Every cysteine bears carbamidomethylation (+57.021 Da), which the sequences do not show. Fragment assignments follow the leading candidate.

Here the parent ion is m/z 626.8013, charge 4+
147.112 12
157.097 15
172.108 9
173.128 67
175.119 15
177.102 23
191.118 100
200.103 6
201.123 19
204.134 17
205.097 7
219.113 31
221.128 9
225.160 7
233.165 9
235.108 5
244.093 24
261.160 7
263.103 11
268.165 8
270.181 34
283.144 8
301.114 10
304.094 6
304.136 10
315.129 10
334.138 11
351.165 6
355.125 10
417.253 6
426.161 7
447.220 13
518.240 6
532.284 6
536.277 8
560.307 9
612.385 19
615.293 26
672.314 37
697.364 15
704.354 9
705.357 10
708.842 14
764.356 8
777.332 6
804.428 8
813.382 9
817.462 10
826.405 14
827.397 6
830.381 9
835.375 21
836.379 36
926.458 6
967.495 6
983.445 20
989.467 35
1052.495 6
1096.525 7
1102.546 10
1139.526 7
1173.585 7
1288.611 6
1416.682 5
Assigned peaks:
a2 173.13
b2 201.12
y1 147.11
y13-NH3++ 813.38
y4 536.28
Assignment: TVGFGTNNAEHIAYLEHNPYEK
Assignment confidence: uncertain
Alternatives: none

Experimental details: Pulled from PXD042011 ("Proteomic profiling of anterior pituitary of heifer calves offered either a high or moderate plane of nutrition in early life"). The origin of the sample is Bos taurus. Sample details: material: anterior pituitary; time: 21 weeks of age. Cleavage enzyme: trypsin. How were the spectra acquired? On Q Exactive HF, using HCD.